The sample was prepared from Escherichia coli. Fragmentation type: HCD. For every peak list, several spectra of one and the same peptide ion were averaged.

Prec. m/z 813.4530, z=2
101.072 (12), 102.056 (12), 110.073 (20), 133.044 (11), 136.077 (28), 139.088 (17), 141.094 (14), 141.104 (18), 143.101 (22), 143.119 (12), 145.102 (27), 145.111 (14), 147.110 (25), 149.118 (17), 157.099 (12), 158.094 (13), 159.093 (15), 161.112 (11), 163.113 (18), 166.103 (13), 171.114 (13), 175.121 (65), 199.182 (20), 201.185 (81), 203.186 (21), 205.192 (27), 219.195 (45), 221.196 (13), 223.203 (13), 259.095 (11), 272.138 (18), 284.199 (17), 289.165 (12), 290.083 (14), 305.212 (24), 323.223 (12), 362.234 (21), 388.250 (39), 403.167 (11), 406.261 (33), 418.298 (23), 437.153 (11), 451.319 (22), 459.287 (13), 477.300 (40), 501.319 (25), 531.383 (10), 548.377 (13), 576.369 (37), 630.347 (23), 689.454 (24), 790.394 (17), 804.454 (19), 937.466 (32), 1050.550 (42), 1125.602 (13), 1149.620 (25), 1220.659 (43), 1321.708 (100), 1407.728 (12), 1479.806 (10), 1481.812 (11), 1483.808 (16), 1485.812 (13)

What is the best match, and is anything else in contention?
  [iTRAQ8plex]-TAVLFC[Carbamidomethyl]EIVNR (secure, 99%)

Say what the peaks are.
imm(E) 102.056, imm(C(cam)) 133.044, y1-NH3 158.094, y1 175.121, y2-NH3 272.138, internal AVL 284.199, y2 289.165, cleaved tag 305.212, internal C[Carbamidomethyl]EI 403.167, b1 406.261, internal FC[Carbamidomethyl]E 437.153, b2-H2O 459.287, b2 477.300, y4 501.319, a3 548.377, b3 576.369, b4 689.454, y6 790.394, precursor-H2O²⁺ 804.454, y7 937.466, y8 1050.550, b7 1125.602, y9 1149.620, y10 1220.659

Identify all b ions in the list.
b1, b2, b3, b4 and b7.